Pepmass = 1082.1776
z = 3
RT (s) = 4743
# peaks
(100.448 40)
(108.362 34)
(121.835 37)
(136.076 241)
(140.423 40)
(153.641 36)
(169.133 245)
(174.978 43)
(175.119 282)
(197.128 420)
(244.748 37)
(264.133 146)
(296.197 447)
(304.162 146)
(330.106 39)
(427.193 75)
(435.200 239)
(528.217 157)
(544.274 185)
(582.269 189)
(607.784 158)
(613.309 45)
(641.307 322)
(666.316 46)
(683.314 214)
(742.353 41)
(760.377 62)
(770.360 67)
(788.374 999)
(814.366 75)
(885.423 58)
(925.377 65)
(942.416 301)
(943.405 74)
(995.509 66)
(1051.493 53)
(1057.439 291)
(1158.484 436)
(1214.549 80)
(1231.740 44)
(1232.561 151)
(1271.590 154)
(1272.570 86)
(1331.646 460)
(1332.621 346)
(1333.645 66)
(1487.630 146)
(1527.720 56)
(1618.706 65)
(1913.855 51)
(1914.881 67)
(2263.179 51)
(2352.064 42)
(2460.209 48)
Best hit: [Acetyl]-HSGGFIFPPSYVPVVMSELTDQMTFMER
Confidence: 60%
Marked peaks:
136.076,imm Y
169.133,int VP-CO
175.119,y1
197.128,int VP
296.197,int VPV
304.162,y2
435.200,y3
528.217,b5
544.274,int PPSYV
582.269,y4
607.784,b11-H2O^2
613.309,a6
641.307,b6
666.316,b12^2
683.314,y5
760.377,a7
770.360,b7-H2O
788.374,b7
814.366,y6
885.423,b8
925.377,y7-NH3
942.416,y7
1051.493,b10-H2O
1057.439,y8
1158.484,y9
1214.549,b11-H2O
1232.561,b11
1271.590,y10
1331.646,b12
1487.630,y12
1618.706,y13
1913.855,y16

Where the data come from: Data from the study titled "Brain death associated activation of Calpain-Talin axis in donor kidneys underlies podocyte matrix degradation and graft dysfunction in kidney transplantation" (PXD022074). The material is from Homo sapiens. The peptides result from digestion with trypsin. Spectra were acquired on Q Exactive HF.